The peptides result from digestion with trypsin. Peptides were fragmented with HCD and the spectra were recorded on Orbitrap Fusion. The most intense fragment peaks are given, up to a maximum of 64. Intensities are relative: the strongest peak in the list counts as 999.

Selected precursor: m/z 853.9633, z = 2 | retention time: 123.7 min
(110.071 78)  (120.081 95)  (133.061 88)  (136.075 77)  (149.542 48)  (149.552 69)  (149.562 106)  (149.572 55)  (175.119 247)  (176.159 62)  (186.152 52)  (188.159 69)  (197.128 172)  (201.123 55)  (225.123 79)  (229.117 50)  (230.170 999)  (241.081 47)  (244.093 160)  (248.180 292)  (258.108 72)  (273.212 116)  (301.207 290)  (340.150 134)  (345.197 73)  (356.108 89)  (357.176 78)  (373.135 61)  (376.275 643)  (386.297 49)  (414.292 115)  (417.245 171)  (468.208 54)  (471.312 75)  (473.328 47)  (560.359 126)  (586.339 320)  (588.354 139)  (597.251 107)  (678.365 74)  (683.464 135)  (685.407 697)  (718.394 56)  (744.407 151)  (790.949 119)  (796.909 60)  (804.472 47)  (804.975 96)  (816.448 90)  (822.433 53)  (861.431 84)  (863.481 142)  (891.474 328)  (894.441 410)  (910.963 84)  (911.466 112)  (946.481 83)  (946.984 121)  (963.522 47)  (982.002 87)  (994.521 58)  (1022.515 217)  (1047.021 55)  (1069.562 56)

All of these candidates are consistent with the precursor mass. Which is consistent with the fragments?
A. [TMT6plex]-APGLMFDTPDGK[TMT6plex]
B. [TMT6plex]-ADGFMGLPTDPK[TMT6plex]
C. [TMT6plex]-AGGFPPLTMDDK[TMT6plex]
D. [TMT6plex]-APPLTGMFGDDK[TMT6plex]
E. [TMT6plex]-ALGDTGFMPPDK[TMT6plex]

E. The number of matched b and y ions is 2 for A, 4 for B, 2 for C, 2 for D and 12 for E.

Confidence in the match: 0.99
Matched peaks: 120.081 Imm-F, 230.170 intact tag, 273.212 a1, 301.207 b1, 376.275 y1, 386.297 a2, 414.292 b2, 471.312 b3, 586.339 b4, 588.354 y3, 685.407 y4, 744.407 b6, 816.448 y5, 863.481 a7, 891.474 b7, 946.481 y6-NH3, 963.522 y6, 994.521 a8, 1022.515 b8